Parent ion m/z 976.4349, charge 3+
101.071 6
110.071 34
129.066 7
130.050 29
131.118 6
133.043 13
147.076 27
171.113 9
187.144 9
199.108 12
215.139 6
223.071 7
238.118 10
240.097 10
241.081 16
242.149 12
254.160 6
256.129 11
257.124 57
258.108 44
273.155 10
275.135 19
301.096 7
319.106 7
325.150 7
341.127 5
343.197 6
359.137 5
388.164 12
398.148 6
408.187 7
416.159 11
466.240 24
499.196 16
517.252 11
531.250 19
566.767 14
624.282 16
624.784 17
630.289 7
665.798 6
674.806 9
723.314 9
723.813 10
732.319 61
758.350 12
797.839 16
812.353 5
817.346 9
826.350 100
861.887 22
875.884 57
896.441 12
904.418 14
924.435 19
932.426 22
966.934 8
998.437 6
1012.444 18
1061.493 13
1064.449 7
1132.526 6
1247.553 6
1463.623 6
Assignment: RPPDAGGC(cam)LHADTDMGVLC(cam)PTGC(cam)TLQQ, probability 99%
Calculated monoisotopic mass: 2926.2830 Da | Protein: Fibrinogen beta chain (Fgb, Q8K0E8) | Precursor neutral mass: 2926.283 Da | Order taken from the database: R1-P2, P3-D4, A5-L9, P20-L25
Explained peaks: [(147.076, "y(1)"), (275.135, "y(2)"), (904.418, "y(8)"), (1064.449, "y(9)"), (254.160, "b(2)"), (466.240, "b(4)"), (924.435, "b(9)"), (1061.493, "b(10)"), (531.250, "b(10)(2+)"), (1132.526, "b(11)"), (566.767, "b(11)(2+)"), (1247.553, "b(12)"), (624.282, "b(12)(2+)"), (674.806, "b(13)(2+)"), (1463.623, "b(14)"), (732.319, "b(14)(2+)"), (797.839, "b(15)(2+)"), (826.350, "b(16)(2+)"), (875.884, "b(17)(2+)"), (932.426, "b(18)(2+)"), (1012.444, "b(19)(2+)"), (129.066, "y(1)-H2O"), (130.050, "y(1)-NH3"), (257.124, "y(2)-H2O"), (258.108, "y(2)-NH3"), (665.798, "b(13)-H2O(2+)"), (723.314, "b(14)-H2O(2+)"), (817.346, "b(16)-H2O(2+)"), (896.441, "a(9)"), (171.113, "internal PT-CO"), (187.144, "internal TL-CO"), (199.108, "internal PT"), (215.139, "internal TL"), (238.118, "internal PTG-H2O"), (242.149, "internal LQ"), (256.129, "internal PTG"), (301.096, "internal TGC(cam)-H2O"), (319.106, "internal TGC(cam)"), (341.127, "internal C(cam)PT-H2O"), (343.197, "internal TLQ"), (359.137, "internal C(cam)PT"), (388.164, "internal GGC(cam)L"), (416.159, "internal C(cam)PTG"), (630.289, "internal PTGC(cam)TL"), (101.071, "Imm-Q"), (110.071, "Imm-H"), (133.043, "Imm-C(cam)"), (624.784, "b(12)(2+) M+1"), (723.813, "b(14)-H2O(2+) M+1")]

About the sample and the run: This sample is of Mus musculus origin. Experimental condition: strain: CD1; material: plasma; extract: heparin-bound fraction; health: normal pancreas. The peptides result from digestion with trypsin. The instrument was Q Exactive.